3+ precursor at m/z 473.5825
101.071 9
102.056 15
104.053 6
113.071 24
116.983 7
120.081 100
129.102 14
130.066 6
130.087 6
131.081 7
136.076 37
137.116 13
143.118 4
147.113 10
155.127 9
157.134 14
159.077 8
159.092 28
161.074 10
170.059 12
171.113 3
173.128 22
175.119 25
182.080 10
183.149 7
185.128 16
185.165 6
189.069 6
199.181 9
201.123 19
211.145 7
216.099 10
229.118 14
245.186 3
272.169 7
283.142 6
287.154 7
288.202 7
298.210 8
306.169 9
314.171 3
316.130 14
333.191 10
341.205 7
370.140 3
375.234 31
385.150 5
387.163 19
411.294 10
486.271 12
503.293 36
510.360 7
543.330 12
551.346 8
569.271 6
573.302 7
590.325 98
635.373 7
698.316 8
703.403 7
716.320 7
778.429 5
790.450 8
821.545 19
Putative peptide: WEALESLSQSLR (very high)
PTMs: none; Elemental formula: C62H99N17O21; Calculated mass: 1417.7201 Da; Error: +3.9 ppm; Protein: Protein FAM98C (FAM98C, Q17RN3); Precursor neutral mass: 1417.726 Da; Stretches of unproven order: W1-E2, L4-E5
Fragment assignments: y1 at 175.119, y2 at 288.202, y3 at 375.234, y4 at 503.293, y5 at 590.325, y6 at 703.403, y7 at 790.450, b2 at 316.130, b3 at 387.163, b6 at 716.320, y4-NH3 at 486.271, y5-NH3 at 573.302, y5-NH3++ at 287.154, b6-H2O at 698.316, EAL internal at 314.171, immonium Q at 101.071, immonium E at 102.056, immonium W at 159.092

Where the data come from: This sample is of Homo sapiens origin. Sample details: material: breast tumour tissue (FFPE) spiked with super-SILAC mix. The peptides come from proteins digested with trypsin. Method used for fragmentation: HCD.